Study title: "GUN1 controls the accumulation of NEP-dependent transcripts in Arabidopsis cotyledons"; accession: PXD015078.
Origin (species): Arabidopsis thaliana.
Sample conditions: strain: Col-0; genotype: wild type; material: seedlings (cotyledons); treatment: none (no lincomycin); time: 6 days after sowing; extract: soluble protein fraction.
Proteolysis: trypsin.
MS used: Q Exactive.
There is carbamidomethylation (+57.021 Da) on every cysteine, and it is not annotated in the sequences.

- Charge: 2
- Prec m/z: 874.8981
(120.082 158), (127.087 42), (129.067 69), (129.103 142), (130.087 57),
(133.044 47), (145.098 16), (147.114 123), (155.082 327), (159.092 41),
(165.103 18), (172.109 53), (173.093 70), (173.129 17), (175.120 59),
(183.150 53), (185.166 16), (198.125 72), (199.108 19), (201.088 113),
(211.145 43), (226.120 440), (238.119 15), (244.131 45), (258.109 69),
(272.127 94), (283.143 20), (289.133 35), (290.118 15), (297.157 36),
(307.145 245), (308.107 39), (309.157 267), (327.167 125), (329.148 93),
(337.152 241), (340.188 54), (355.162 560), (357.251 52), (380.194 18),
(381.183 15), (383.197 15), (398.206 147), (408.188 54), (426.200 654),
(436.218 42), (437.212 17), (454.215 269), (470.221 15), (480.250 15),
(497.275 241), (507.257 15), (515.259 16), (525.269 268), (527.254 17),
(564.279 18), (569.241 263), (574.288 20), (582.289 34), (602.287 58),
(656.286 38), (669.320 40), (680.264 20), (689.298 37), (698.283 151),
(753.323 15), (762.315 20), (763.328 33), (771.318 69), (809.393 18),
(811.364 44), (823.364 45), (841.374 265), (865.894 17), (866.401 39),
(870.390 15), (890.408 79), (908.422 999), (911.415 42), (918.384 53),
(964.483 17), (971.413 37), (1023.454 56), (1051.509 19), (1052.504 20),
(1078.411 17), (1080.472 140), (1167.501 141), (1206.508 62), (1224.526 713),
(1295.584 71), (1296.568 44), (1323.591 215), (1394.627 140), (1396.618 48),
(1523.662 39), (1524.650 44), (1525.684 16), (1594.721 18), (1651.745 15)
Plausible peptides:
1) PGAEAVGSGDPLEDFCK (99%)
PTMs: only the fixed ones | Mass error: +5.3 ppm | Bond coverage: 16 of 16 | Specificity: one end was not made by the enzyme | Residues whose order the peaks leave open: none
What each peak is: 120.08 immonium F | 127.09 a(2) | 129.07 internal GA | 129.10 y(1)-H2O | 130.09 y(1)-NH3 | 133.04 immonium C(cam) | 147.11 y(1) | 155.08 b(2) | 173.09 internal AE-CO | 183.15 internal PL-CO | 198.13 a(3) | 201.09 internal AE | 211.15 internal PL | 226.12 b(3) | 244.13 internal VGS | 258.11 internal GAE | 272.13 internal AEA | 289.13 y(2)-H2O | 290.12 y(2)-NH3 | 307.15 y(2) | 308.11 internal FC | 327.17 a(4) | 329.15 internal GAEA | 337.15 b(4)-H2O | 340.19 internal PLE | 355.16 b(4) | 383.20 internal GDPL | 398.21 a(5) | 408.19 b(5)-H2O | 426.20 b(5) | 454.22 y(3) | 497.28 a(6) | 507.26 b(6)-H2O | 525.27 b(6) | 564.28 b(7)-H2O | 569.24 y(4) | 582.29 b(7) | 602.29 internal PLEDF | 669.32 b(8) | 680.26 y(5)-H2O | 689.30 y(13)-NH3^2+ | 698.28 y(5) | 762.32 internal PLEDFC | 811.36 y(6) | 823.36 b(10)-H2O | 841.37 b(10) | 865.89 precursor-H2O^2+ | 890.41 y(7)-H2O | 908.42 y(7) | 1023.45 y(8) | 1051.51 b(12) | 1052.50 b(12) isotope | 1080.47 y(9) | 1167.50 y(10) | 1206.51 y(11)-H2O | 1224.53 y(11) | 1295.58 b(14) | 1323.59 y(12) | 1394.63 y(13) | 1523.66 y(14) | 1594.72 y(15) | 1651.75 y(16)